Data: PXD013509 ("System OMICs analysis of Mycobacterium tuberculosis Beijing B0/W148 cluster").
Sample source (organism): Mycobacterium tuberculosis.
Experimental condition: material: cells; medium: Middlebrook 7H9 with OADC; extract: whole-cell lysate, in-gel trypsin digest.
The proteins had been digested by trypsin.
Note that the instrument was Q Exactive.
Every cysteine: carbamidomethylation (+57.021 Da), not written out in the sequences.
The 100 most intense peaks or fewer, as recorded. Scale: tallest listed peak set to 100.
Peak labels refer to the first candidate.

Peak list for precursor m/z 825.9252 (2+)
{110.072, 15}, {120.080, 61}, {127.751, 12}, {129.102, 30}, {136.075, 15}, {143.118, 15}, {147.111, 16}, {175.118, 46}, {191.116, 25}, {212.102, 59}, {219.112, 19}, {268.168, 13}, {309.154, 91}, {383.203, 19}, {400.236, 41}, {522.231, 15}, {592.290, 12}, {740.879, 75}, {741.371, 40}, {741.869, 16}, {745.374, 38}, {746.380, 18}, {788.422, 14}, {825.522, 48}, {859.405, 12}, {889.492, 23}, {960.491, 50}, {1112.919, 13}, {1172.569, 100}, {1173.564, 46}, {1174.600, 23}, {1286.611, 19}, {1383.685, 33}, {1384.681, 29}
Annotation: {"143.118": "a2", "175.118": "y1", "212.102": "int. PN", "268.168": "b3", "309.154": "int. PPN", "383.203": "y4-NH3", "400.236": "y4", "740.879": "y15++", "788.422": "y8", "889.492": "y9", "960.491": "y10", "1172.569": "y12", "1173.564": "y12 13C", "1286.611": "y13", "1383.685": "y14", "1384.681": "y14 13C"}
Suggested sequence: GLPPNPDATSTSLPGAR
Estimated confidence: very strong, 99%
Formula: C70H115N21O25 | Calculated mass: 1649.8373 Da | Mass error: -0.9 ppm | Matched intensity: 61% | Cleavages seen: 9 of 16 | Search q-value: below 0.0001 | Protein match: 4-hydroxy-tetrahydrodipicolinate reductase (dapB, P9WP23) | Organism: Mycobacterium tuberculosis | Measured neutral mass: 1649.836 Da